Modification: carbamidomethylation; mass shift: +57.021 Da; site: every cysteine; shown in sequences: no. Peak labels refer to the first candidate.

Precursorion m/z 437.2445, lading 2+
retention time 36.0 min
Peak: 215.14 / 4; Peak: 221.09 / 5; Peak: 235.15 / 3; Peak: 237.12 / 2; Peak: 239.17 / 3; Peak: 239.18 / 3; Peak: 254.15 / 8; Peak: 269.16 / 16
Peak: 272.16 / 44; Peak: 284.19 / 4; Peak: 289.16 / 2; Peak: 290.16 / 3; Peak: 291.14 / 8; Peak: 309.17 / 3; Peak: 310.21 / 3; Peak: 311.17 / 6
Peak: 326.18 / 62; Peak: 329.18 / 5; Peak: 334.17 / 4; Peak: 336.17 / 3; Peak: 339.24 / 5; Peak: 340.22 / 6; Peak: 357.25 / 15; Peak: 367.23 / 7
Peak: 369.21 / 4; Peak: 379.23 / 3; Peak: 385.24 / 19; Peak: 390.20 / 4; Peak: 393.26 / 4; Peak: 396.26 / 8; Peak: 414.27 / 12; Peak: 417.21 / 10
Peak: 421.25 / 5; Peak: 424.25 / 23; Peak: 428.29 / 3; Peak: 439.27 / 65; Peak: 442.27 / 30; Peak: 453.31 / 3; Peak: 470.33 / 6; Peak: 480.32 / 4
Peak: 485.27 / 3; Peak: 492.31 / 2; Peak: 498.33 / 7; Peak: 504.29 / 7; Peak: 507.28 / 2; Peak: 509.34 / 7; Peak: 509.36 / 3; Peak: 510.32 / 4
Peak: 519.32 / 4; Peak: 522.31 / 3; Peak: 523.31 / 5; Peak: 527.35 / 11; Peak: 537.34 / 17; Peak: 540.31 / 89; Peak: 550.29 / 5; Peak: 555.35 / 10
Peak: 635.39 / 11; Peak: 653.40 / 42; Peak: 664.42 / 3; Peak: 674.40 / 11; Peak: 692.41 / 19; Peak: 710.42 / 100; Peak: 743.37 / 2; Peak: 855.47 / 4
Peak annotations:
269.16 y2 +IH
326.18 y3 +G
439.27 y4 +L
540.31 y5 +T
653.40 y6 +L
710.42 y7 +G
334.17 b3 +YGL
421.25 y4-H2O
522.31 y5-H2O
692.41 y7-H2O
417.21 b4-H2O
215.14 internal-LT
254.15 internal-GLT-H2O
272.16 internal-GLT
284.19 internal-LGI
385.24 internal-GLTL
Sequence: YGLTLGIH [confident, 99%]
Modifications: none
Formula: C41H64N10O11
Precursor error: -1.3 ppm
Cleavages seen: 6 of 7
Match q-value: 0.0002
From protein: Bifunctional protein PutA (putA, A0A0H3C5Q1)
Residues: 944-951
Peptide ends: one end was not made by the enzyme

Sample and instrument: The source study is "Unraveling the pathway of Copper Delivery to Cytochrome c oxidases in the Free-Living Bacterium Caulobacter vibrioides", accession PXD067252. The sample comes from Caulobacter vibrioides NA1000. Sample details: strain: NA1000; material: whole cells. Digestion protease: trypsin. Which instrument? timsTOF Pro.